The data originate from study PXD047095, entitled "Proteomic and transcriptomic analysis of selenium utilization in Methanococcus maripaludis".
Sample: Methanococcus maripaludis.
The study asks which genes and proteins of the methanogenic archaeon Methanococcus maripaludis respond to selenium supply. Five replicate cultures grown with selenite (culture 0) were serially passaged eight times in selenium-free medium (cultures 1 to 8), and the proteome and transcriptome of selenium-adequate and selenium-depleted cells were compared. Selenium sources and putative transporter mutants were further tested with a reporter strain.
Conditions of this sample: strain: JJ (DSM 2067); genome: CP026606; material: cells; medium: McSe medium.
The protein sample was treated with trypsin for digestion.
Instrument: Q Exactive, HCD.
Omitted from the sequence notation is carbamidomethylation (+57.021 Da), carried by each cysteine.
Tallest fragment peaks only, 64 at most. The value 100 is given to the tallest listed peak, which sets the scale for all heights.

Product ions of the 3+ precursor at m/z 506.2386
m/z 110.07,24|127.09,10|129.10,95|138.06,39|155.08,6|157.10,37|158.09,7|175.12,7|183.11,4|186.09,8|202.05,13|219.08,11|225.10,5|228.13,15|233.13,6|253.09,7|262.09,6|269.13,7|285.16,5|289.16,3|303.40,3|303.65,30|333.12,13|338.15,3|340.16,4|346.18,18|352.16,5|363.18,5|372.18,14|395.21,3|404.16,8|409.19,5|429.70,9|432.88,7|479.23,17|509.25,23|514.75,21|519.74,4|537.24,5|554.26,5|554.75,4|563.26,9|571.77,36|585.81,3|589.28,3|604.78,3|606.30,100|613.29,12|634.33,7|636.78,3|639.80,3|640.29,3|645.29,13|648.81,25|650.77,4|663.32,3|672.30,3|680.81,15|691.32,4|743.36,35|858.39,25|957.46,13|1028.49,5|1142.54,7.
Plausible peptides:
1. GVAM(ox)NAVDHPYGGGR	99%
Mods: oxidation on M4
Molecular formula: C63H97N21O21S
Precursor error: +3.4 ppm
Explained intensity: 81%
Bond coverage: 12 of 14
Peak annotations: imm. H 110.07, a2 129.10, b2 157.10, y1-NH3 158.09, y1 175.12, int. NA 186.09, int. AM(ox) 219.08, int. DH-CO 225.10, b3 228.13, int. DH 253.09, int. M(ox)N 262.09, int. NAV 285.16, y3 289.16, y6^2 303.65, int. AM(ox)N 333.12, y4 346.18, int. VDH 352.16, y7^2 372.18, int. AM(ox)NA 404.16, y8^2 429.70, y9^2 479.23, y5 509.25, y10^2 514.75, y11-NH3^2 563.26, y11^2 571.77, y6-NH3 589.28, y6 606.30, y12-CH4SO^2 613.29, y12-NH3^2 636.78, y12^2 645.29, y13-CH4SO^2 648.81, y13-NH3^2 672.30, y13^2 680.81, y7 743.36, y8 858.39, y9 957.46, y10 1028.49, y11 1142.54